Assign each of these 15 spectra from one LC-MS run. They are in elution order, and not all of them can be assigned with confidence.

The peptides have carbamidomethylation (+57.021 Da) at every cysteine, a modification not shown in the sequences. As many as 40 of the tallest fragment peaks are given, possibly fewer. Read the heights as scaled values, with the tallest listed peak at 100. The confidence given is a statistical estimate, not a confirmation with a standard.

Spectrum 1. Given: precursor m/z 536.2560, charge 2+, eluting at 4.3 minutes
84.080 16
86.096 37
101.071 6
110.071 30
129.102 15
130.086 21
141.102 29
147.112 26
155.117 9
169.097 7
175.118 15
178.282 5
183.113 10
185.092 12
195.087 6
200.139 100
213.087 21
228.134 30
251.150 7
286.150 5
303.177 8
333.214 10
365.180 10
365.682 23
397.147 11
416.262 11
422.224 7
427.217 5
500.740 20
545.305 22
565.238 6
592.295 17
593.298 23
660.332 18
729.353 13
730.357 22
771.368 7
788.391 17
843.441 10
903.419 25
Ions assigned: {"L/I immonium": 86.10, "Q immonium": 101.07, "a2": 141.10, "b2": 169.10, "y1": 175.12, "y2-NH3": 286.15, "y2": 303.18, "y3": 416.26, "y8²⁺": 500.74, "y4": 545.31, "y5": 660.33, "y6-NH3": 771.37, "y6": 788.39, "y7": 903.42}
Suggested sequence: APDQDEIQR
Certainty: 99%
Theoretical neutral mass: 1070.4993 Da
Matched intensity: 33%
Backbone bonds with an ion: 8 of 8
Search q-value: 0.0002
Source protein: Lysosomal protective protein (CTSA, P10619)

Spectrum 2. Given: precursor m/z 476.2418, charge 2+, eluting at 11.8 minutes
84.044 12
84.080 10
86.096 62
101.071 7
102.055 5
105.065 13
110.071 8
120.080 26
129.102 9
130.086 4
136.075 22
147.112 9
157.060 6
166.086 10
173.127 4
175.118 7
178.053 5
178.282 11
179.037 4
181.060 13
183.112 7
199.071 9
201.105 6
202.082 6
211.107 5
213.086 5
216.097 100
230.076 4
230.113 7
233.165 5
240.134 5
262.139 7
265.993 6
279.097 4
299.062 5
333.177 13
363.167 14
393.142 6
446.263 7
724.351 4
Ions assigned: {"K-NH3 immonium": 84.08, "L/I immonium": 86.10, "y1-H2O": 129.10, "y1-NH3": 130.09, "Y immonium": 136.08, "y1": 147.11, "b2-NH3": 211.11, "y2": 262.14, "y3": 333.18, "internal NDY": 393.14, "y4": 446.26, "y6": 724.35}
Suggested sequence: LNDYLADK
Certainty: 85%
Theoretical neutral mass: 950.4709 Da
Matched intensity: 34%
Backbone bonds with an ion: 5 of 7
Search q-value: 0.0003
Source protein: Elongation factor 1-beta (EEF1B2, P24534)

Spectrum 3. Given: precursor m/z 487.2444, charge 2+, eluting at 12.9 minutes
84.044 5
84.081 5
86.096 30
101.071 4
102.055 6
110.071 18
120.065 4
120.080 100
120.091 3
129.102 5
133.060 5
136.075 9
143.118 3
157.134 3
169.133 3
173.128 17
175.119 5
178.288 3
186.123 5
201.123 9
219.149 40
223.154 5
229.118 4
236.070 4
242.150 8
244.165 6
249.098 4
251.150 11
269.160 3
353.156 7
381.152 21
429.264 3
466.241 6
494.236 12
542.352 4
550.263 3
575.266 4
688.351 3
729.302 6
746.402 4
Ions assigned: {"E-H2O immonium": 84.04, "K-NH3 immonium": 84.08, "L/I immonium": 86.10, "E immonium": 102.06, "y1-H2O": 129.10, "y2": 244.17, "y5": 575.27, "y6": 688.35}
Suggested sequence: GDLLEDSPK
Certainty: 65%

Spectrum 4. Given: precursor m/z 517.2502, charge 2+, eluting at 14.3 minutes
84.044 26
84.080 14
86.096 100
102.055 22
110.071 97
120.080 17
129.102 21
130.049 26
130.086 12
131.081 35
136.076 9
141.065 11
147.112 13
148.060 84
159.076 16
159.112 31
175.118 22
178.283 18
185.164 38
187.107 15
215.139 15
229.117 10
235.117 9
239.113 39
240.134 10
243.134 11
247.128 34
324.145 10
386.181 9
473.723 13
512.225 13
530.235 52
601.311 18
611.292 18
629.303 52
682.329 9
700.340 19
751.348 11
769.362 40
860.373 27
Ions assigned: {"E-H2O immonium": 84.04, "E immonium": 102.06, "H immonium": 110.07, "F immonium": 120.08, "y1-H2O": 130.05, "internal AS-CO": 131.08, "internal AS-H2O": 141.07, "y1": 148.06, "internal AS": 159.08, "internal SV-CO": 159.11, "internal SV": 187.11, "y2-H2O": 229.12, "b2": 239.11, "y2": 247.13, "b3": 386.18, "b5-H2O": 512.23, "b5": 530.24, "a6": 601.31, "b6-H2O": 611.29, "b6": 629.30, "b7-H2O": 682.33, "b7": 700.34, "b8-H2O": 769.36}
Suggested sequence: HTFSGVASVE
Certainty: 99%
Theoretical neutral mass: 1032.4876 Da
Matched intensity: 66%
Backbone bonds with an ion: 7 of 9
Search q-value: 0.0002
Source protein: Alpha-2-HS-glycoprotein (AHSG, P12763)

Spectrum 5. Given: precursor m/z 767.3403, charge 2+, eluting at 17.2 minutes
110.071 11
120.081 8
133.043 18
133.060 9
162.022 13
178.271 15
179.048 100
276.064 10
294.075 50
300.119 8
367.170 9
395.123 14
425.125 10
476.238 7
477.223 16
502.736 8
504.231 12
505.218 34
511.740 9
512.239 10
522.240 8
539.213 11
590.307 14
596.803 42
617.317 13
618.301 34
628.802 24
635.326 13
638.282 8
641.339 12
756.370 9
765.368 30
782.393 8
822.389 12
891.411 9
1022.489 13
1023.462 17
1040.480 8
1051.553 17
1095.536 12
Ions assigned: {"H immonium": 110.07, "F immonium": 120.08, "C(cam) immonium": 133.04, "y1": 179.05, "y2-H2O": 276.06, "y2": 294.08, "b3-H2O": 367.17, "y3": 395.12, "b4-H2O": 504.23, "b4-NH3": 505.22, "b9-H2O²⁺": 511.74, "b9-NH3²⁺": 512.24, "b4": 522.24, "b5-H2O": 617.32, "b5-NH3": 618.30, "b5": 635.33, "b6-NH3": 765.37, "b6": 782.39, "b7-NH3": 822.39, "b9-NH3": 1023.46, "b9": 1040.48}
Suggested sequence: QQQHLFGSNVTDC
Certainty: 99%
Theoretical neutral mass: 1532.6678 Da
Matched intensity: 62%
Backbone bonds with an ion: 7 of 12
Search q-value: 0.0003
Source protein: Serotransferrin (TF, P02787)

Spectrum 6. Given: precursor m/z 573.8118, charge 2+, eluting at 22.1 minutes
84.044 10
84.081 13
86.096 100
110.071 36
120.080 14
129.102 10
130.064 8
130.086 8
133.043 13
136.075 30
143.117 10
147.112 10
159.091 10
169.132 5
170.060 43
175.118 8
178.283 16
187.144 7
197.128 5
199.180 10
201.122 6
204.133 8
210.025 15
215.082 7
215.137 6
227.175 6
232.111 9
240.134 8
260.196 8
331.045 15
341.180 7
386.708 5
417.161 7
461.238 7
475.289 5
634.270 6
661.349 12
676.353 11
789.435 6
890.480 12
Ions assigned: {"E-H2O immonium": 84.04, "K-NH3 immonium": 84.08, "L/I immonium": 86.10, "y1-H2O": 129.10, "y1-NH3": 130.09, "C(cam) immonium": 133.04, "y1": 147.11, "a2": 199.18, "y2": 204.13, "b2": 227.18, "y5": 475.29, "y7": 661.35}
Suggested sequence: ILCVGETGLGK
Certainty: 40%
Also possible: ILCVGETGIGK [40%]
Leucine and isoleucine cannot be told apart here.

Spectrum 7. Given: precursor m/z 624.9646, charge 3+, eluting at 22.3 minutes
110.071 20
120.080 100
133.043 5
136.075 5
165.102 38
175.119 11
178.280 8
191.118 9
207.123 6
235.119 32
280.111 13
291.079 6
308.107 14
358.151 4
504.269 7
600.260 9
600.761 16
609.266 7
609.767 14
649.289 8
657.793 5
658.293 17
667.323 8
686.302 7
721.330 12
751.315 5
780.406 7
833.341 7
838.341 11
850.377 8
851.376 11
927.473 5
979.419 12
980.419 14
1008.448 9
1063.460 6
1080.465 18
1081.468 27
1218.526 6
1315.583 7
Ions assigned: {"H immonium": 110.07, "F immonium": 120.08, "Y immonium": 136.08, "internal YGH": 358.15, "y5": 667.32, "b6": 686.30, "y6": 780.41, "b7": 833.34, "y7": 927.47}
Suggested sequence: KPSDEEM(+15.99)LFIYGHYK
Certainty: 90%
Theoretical neutral mass: 1871.8764 Da
Matched intensity: 31%
Backbone bonds with an ion: 5 of 14
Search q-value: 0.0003
Source protein: Acyl-CoA-binding protein (DBI, P07108)

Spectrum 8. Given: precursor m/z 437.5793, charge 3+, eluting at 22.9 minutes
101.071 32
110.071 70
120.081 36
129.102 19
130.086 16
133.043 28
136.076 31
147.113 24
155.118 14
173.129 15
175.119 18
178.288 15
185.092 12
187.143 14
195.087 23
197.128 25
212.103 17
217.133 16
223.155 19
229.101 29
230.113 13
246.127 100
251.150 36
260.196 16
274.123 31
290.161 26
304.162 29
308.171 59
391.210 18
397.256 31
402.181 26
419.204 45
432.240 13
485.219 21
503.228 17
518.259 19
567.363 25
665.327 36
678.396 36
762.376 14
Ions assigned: {"Q immonium": 101.07, "H immonium": 110.07, "y1-H2O": 129.10, "y1-NH3": 130.09, "a1": 133.04, "y1": 147.11, "internal QT-H2O": 212.10, "internal IH-CO": 223.16, "internal QT": 230.11, "a2": 246.13, "internal IH": 251.15, "y2": 260.20, "b2": 274.12, "internal GIH": 308.17, "y3": 397.26, "b3": 402.18, "b4-H2O": 485.22, "b4": 503.23, "y5": 567.36, "y6-NH3": 678.40}
Suggested sequence: CLQTLQGIHLK
Certainty: 99%
Theoretical neutral mass: 1309.7176 Da
Matched intensity: 59%
Backbone bonds with an ion: 7 of 10
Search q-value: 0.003

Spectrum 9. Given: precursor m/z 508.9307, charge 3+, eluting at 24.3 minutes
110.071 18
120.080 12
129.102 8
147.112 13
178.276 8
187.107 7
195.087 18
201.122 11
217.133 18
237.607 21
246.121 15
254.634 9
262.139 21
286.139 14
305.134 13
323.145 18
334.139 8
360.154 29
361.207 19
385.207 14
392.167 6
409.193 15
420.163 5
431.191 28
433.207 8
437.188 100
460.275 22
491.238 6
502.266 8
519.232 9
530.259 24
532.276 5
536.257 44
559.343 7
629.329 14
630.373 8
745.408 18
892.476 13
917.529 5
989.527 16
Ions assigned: {"H immonium": 110.07, "F immonium": 120.08, "y1-H2O": 129.10, "y1": 147.11, "b2": 195.09, "y2": 262.14, "internal DAV": 286.14, "b3-H2O": 305.13, "b3": 323.15, "internal FDA": 334.14, "internal PFD": 360.15, "y3": 361.21, "internal DAVV": 385.21, "a4": 409.19, "b4-NH3": 420.16, "internal PFDA": 431.19, "internal FDAV": 433.21, "b4": 437.19, "y4": 460.28, "b5-NH3": 519.23, "internal PFDAV": 530.26, "b5": 536.26, "y5": 559.34, "internal PFDAVV": 629.33, "y7": 745.41, "y8": 892.48, "y9": 989.53}
Suggested sequence: HGQNVPFDAVVVDK
Certainty: 99%
Theoretical neutral mass: 1523.7732 Da
Matched intensity: 81%
Backbone bonds with an ion: 11 of 13
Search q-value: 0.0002
Source protein: Calsyntenin-1 (CLSTN1, O94985)

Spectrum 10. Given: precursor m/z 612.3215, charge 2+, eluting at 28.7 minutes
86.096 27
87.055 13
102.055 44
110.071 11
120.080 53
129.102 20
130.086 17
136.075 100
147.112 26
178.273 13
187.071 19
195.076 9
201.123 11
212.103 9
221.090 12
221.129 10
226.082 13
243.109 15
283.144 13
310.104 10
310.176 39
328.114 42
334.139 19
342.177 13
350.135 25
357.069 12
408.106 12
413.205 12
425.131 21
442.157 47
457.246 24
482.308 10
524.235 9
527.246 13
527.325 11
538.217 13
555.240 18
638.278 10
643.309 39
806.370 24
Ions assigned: {"L/I immonium": 86.10, "a2": 87.06, "E immonium": 102.06, "y4": 482.31}
Suggested sequence: GGNEGIDVPIPR
Certainty: 60%

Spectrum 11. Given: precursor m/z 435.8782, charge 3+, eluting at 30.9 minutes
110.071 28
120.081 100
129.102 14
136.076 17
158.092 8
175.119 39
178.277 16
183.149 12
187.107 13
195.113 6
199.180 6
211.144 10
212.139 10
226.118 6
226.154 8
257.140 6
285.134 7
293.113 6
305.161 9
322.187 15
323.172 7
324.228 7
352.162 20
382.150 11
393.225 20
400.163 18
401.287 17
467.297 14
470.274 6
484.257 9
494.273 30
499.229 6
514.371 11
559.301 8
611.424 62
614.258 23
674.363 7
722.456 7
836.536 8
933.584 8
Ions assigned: {"H immonium": 110.07, "F immonium": 120.08, "y1-NH3": 158.09, "y1": 175.12, "a2": 187.11, "internal HF-CO": 257.14, "internal HF": 285.13, "y2-NH3": 305.16, "y2": 322.19, "b3": 352.16, "y3": 393.23, "internal HFD": 400.16, "y4": 494.27, "b4": 499.23, "b5": 614.26, "y6-H2O": 674.36}
Suggested sequence: DVHFDPTTAFR
Certainty: 99%
Theoretical neutral mass: 1304.6149 Da
Matched intensity: 55%
Backbone bonds with an ion: 7 of 10
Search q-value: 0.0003
Source protein: Agrin (AGRN, O00468)

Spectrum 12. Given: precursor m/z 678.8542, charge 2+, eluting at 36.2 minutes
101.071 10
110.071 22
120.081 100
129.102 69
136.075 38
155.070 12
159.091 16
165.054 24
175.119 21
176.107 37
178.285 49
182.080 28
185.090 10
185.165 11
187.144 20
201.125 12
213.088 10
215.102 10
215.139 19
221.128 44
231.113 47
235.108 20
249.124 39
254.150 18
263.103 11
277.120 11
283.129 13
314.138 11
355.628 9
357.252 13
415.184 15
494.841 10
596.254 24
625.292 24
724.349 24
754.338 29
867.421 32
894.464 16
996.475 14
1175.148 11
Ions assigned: {"F immonium": 120.08, "Y immonium": 136.08, "y1": 182.08, "a2": 221.13, "b2-H2O": 231.11, "b2": 249.12, "y2": 283.13, "internal PDTT": 415.18, "y5": 596.25, "y6": 724.35, "y8": 894.46}
Suggested sequence: FTLTGLKPDTTY
Certainty: 99%
Theoretical neutral mass: 1355.6973 Da
Matched intensity: 41%
Backbone bonds with an ion: 6 of 11
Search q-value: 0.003
Source protein: Receptor-type tyrosine-protein phosphatase F (PTPRF, P10586)

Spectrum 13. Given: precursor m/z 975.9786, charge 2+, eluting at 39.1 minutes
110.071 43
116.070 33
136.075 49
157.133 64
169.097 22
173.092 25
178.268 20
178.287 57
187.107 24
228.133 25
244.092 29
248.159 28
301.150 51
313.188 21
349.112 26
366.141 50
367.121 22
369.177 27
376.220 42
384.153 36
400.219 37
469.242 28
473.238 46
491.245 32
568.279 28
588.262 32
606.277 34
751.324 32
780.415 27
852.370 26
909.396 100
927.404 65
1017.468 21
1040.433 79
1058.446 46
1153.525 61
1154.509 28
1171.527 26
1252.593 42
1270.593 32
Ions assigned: none
Suggested sequence: no confident match

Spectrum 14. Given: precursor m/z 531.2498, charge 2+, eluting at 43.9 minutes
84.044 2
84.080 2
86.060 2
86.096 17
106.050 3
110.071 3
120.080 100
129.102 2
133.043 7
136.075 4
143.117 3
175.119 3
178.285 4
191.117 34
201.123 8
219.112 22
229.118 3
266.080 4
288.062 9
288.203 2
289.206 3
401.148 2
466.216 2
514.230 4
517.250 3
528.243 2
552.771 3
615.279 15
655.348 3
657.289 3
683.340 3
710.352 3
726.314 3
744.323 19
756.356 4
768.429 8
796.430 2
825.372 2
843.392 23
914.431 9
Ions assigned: none
Suggested sequence: not identified

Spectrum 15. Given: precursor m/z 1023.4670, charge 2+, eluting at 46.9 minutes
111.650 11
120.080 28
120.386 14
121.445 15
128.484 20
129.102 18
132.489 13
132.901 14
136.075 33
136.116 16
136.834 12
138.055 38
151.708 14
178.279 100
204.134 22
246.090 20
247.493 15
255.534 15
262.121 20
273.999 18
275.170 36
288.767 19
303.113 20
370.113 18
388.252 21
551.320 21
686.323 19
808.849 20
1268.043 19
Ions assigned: {"F immonium": 120.08, "y1-H2O": 129.10, "Y immonium": 136.08, "y2": 204.13, "b2": 246.09, "y3": 275.17, "b3": 303.11, "y4": 388.25, "y5": 551.32}
Suggested sequence: MNGEADAMSLDGGFVYIAGK
Certainty: 90%
Theoretical neutral mass: 2044.9234 Da
Matched intensity: 34%
Backbone bonds with an ion: 6 of 19
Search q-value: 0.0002
Source protein: Serotransferrin (TF, P02787)

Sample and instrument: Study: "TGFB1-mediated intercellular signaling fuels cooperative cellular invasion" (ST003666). Sample origin: Homo sapiens. Conditions of this sample: material: conditioned medium; strain: leader subpopulation. For digestion, trypsin was used. Peptides were fragmented with HCD and the spectra were recorded on Thermo Orbitrap Fusion Lumos Tribrid.